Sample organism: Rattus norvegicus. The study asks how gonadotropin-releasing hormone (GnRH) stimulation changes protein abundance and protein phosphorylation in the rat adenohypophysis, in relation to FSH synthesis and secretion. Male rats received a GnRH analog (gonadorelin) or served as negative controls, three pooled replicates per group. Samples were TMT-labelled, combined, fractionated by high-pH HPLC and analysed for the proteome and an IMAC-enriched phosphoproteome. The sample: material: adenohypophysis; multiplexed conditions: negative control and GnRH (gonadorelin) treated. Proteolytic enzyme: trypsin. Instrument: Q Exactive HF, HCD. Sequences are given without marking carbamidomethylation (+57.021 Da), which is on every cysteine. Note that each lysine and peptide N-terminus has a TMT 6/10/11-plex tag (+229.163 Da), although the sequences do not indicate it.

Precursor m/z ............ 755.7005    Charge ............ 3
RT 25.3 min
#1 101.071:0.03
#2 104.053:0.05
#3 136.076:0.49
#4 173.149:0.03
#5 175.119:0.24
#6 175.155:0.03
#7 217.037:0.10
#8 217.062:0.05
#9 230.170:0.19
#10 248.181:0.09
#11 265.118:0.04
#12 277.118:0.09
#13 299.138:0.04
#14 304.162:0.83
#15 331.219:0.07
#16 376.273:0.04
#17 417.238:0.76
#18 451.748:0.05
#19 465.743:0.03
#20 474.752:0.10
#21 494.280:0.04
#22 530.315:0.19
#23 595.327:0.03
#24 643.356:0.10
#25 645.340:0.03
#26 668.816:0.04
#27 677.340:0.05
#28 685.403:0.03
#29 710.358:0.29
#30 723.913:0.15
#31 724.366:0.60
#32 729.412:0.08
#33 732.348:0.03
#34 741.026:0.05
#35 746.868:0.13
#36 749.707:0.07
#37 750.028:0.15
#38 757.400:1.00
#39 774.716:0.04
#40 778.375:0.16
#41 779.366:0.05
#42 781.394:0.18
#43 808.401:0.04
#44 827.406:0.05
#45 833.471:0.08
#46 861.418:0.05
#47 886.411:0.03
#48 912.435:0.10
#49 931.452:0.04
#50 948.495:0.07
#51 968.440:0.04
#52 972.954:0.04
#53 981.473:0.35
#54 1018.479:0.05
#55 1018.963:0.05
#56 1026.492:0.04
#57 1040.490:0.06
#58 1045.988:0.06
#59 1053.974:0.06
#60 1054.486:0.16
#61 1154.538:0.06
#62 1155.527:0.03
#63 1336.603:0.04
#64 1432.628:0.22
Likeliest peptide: TYTDAMQNYN[Deamidated]GKDER (confidence 0.99)
Mass error: +0.5 ppm; Bond coverage: 12 of 14; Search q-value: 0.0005; Protein's organism: Rattus norvegicus; Order not shown by the fragments: G11-D13
Ions assigned: 101.071: imm(Q); 104.053: imm(M); 136.076: imm(Y); 175.119: y1+; 230.170: cleaved tag; 265.118: YT internal; 304.162: y2+; 331.219: b1+; 417.238: y5++; 465.743: y6-H2O++; 474.752: y6++; 494.280: b2+; 530.315: N[Deamidated]GK internal; 595.327: b3+; 645.340: N[Deamidated]GKD internal; 668.816: y9-NH3++; 677.340: y9++; 710.358: b4+; 750.028: p-NH3+++; 778.375: y11++; 781.394: b5+; 833.471: y5+; 886.411: y13++; 912.435: b6+; 948.495: y6+; 972.954: b13-NH3++; 981.473: b13++; 1040.490: b7+; 1045.988: b14++; 1154.538: b8+; 1432.628: b10+